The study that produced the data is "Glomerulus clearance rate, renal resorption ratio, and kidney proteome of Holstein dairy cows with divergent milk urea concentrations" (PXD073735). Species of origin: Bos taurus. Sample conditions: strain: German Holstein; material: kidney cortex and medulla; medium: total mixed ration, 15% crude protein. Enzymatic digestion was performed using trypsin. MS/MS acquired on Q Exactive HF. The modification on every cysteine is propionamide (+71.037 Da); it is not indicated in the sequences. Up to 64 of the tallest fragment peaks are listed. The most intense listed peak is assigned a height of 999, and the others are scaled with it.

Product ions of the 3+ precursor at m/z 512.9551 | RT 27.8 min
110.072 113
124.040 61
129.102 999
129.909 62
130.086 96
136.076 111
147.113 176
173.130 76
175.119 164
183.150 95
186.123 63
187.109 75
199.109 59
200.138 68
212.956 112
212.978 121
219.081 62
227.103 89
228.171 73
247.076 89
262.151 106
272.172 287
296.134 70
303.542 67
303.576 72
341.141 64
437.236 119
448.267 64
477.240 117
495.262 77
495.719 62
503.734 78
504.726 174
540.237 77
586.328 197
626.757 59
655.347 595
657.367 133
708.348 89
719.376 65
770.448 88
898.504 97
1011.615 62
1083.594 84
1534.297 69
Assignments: 655.347 y13(2+), 272.172 y2, 586.328 y5, 175.119 y1, 657.367 y6, 437.236 b4-NH3, 898.504 y9, 770.448 y7, 1083.594 y11, 540.237 internal PENAGA, 228.171 b2
Best candidate: KVPENAGALAGKEPR
Posterior probability: 99%
PTMs: none | Theoretical neutral mass: 1535.8420 Da | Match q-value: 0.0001 | Taxon: Bos taurus